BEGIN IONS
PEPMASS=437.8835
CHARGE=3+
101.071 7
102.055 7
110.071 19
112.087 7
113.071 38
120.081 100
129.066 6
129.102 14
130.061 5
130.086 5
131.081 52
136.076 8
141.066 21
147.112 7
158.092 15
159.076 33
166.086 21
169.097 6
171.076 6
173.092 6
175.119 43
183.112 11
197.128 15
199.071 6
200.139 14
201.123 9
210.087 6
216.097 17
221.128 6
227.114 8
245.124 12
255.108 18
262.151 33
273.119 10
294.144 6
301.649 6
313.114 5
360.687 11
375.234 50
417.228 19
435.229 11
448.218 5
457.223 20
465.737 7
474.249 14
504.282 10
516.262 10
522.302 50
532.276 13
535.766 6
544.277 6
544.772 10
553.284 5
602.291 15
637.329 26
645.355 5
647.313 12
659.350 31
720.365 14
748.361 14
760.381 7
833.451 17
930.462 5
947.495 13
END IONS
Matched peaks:
120.081: imm. F
131.081: a1
522.302: y4
375.234: y3
175.119: y1
159.076: b1
262.151: y2
637.329: y5
255.108: int(GTN-H2O)
216.097: b2
158.092: y1-NH3
245.124: y2-NH3
183.112: int(LS-H2O)
273.119: int(GTN)
201.123: int(LS)
112.087: imm. R-NH3
544.277: b5
Assignment: (cam)-TGTNLMDFLSR (prob. 0.80) or another sequence or form (prob. 0.20)
Precursor neutral mass: 1310.629 Da

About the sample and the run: Sample origin: Rattus norvegicus. The sample: method: nanoLC-MS/MS, data-dependent acquisition, label-free. Peptides were generated by digestion with trypsin.